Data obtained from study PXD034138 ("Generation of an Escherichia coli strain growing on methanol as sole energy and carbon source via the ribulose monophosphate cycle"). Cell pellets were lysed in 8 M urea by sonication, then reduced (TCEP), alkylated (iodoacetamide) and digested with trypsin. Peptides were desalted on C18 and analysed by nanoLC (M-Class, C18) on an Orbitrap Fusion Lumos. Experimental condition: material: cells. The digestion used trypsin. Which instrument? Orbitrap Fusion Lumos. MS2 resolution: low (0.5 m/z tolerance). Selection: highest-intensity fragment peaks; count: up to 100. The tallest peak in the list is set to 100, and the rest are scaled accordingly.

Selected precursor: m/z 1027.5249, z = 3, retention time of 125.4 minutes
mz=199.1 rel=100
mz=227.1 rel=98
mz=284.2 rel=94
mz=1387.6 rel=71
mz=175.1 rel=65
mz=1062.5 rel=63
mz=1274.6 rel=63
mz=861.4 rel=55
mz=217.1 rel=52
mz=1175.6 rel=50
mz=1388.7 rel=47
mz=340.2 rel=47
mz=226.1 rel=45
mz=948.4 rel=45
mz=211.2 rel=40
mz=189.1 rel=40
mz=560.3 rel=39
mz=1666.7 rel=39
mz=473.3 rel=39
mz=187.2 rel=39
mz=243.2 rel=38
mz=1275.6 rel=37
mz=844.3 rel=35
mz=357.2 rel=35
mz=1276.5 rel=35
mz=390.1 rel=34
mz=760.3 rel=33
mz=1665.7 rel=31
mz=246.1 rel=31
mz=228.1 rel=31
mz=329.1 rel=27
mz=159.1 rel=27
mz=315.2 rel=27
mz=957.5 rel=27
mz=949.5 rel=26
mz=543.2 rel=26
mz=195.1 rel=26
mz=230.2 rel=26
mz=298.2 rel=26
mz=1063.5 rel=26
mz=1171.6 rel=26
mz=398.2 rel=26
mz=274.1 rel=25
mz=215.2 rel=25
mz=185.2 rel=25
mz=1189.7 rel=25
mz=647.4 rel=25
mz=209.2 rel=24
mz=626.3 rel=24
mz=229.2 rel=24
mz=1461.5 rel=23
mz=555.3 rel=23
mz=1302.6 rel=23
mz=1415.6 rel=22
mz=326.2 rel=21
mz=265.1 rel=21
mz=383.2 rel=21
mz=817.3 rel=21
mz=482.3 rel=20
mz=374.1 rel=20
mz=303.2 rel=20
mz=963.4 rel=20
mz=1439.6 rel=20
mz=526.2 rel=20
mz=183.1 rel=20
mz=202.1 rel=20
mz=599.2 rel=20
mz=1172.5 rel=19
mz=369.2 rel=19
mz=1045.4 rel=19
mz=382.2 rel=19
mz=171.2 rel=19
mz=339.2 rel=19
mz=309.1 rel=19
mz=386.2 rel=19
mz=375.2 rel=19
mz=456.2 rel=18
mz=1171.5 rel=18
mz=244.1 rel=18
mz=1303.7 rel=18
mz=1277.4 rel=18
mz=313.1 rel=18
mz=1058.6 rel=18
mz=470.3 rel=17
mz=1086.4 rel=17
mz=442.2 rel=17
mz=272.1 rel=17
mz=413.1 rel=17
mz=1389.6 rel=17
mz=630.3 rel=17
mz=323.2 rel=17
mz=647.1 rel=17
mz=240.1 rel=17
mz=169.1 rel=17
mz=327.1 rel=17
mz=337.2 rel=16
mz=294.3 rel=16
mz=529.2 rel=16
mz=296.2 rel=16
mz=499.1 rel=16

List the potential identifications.
#1 SENKTTGDRLSIIPEYTLNSTLSWQAR (high, 99%)

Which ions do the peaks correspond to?
159.1: Imm-W, 175.1: y1, 189.1: a2, 217.1: b2, 230.2: b4++, 246.1: y2, 313.1: b3-H2O, 357.2: y3-NH3, 374.1: y3, 543.2: b5-NH3 or y4-NH3, 560.3: y4 or b5, 760.3: y6, 844.3: y7-NH3, 861.4: y7, 948.4: y8, 949.5: y8 isotope, 1062.5: y9, 1063.5: y9 isotope, 1171.6: b11-H2O, 1175.6: y10, 1189.7: b11, 1302.6: b12, 1303.7: b12 isotope, 1415.6: b13, 1439.6: y12, 1665.7: y14, 1666.7: y14 isotope